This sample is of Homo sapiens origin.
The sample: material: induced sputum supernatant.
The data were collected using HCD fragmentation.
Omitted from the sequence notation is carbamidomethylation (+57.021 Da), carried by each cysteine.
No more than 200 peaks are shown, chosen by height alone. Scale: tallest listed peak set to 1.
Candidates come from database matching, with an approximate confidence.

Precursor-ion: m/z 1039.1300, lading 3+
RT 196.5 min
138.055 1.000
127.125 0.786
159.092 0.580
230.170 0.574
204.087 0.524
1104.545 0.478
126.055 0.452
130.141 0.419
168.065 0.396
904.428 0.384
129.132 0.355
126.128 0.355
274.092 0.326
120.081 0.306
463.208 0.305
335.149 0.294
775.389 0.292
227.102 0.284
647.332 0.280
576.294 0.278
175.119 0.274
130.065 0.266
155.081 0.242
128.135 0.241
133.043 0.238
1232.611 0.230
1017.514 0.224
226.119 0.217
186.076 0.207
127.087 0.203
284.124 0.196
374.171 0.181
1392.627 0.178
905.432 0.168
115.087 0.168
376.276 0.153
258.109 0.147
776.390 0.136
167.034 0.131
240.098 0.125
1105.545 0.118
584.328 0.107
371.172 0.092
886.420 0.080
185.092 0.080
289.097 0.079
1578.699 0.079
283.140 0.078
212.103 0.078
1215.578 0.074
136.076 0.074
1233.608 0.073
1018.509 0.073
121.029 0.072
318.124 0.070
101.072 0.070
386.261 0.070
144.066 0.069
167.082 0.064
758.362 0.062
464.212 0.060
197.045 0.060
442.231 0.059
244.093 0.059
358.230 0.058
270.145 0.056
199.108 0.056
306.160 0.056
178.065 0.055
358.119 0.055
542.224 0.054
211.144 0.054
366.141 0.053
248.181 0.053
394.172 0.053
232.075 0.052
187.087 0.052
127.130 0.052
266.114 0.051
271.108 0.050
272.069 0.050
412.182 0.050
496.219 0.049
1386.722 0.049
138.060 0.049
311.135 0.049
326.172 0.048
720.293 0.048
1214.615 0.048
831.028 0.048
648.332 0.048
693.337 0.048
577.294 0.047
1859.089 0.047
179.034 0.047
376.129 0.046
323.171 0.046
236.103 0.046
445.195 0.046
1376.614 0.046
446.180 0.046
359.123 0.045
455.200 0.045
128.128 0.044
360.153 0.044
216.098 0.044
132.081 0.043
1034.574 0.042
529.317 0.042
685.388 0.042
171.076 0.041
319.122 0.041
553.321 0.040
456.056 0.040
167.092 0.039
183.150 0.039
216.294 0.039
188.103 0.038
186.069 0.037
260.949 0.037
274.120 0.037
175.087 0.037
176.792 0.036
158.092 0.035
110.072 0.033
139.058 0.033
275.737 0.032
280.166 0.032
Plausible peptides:
- WTTSSLACAQ(+0.98)GPEFWCQSLEQALQCR, 50%
- WTTSSLACAQGPEFWCQSLEQALQCR picked at isotope +1, 40%
The extra dalton could be deamidation or an isotope peak.
Source protein: Pulmonary surfactant-associated protein B (SFTPB, P07988) | Position in protein: 25-50 | Species: Homo sapiens | Measured neutral mass: 3114.368 Da
Marked peaks, taking the likeliest candidate:
- 101.072: immonium Q
- 120.081: immonium F
- 133.043: immonium C(cam)
- 158.092: y1-NH3
- 159.092: immonium W
- 175.119: y1
- 258.109: internal AQ(+0.98)G
- 284.124: internal Q(+0.98)GP
- 318.124: y2-NH3
- 335.149: y2
- 358.119: internal CQS-H2O
- 371.172: b3-H2O
- 374.171: internal PEF
- 376.129: internal CQS
- 442.231: internal LEQA
- 445.195: y3-H2O
- 446.180: y3-NH3
- 463.208: y3
- 464.212: y3 isotope
- 576.294: y4
- 577.294: y4 isotope
- 647.332: y5
- 648.332: y5 isotope
- 758.362: y6-NH3
- 775.389: y6
- 776.390: y6 isotope
- 886.420: y7-H2O
- 904.428: y7
- 905.432: y7 isotope
- 1017.514: y8
- 1018.509: y8 isotope
- 1104.545: y9
- 1105.545: y9 isotope
- 1214.615: y10-H2O
- 1215.578: y10-NH3
- 1232.611: y10
- 1233.608: y10 isotope
- 1392.627: y11
- 1578.699: y12